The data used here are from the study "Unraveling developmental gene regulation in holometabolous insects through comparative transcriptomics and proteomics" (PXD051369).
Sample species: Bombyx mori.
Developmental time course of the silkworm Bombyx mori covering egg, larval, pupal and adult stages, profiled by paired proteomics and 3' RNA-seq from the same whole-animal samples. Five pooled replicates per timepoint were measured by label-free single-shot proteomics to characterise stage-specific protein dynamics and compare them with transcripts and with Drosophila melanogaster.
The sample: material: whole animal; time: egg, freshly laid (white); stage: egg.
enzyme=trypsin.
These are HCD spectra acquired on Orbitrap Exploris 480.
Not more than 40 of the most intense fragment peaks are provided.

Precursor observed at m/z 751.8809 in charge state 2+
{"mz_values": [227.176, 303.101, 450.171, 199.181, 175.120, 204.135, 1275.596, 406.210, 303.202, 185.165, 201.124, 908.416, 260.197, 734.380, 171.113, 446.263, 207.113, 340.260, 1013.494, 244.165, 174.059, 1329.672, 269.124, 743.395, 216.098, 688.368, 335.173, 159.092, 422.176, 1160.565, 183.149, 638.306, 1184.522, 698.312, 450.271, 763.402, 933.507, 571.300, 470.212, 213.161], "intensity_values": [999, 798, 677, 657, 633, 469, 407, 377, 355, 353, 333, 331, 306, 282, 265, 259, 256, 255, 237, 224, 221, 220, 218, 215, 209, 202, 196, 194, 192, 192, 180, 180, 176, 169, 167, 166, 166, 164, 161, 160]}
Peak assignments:
y2: 260.20
y4: 446.26
y7: 763.40
y9: 1013.49
y10: 1160.57
y11: 1275.60
y11 2+: 638.31
Sequence: KVDFSYSMVGELK (fairly high)
Molecular formula: C68H107N15O21S
Theoretical neutral mass: 1501.7487 Da
Precursor mass error: -0.9 ppm
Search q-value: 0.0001
Precursor neutral mass: 1501.747 Da
Residues the ladder does not order: K1-V2, S5-Y6, S7-V9, G10-E11, L12-K13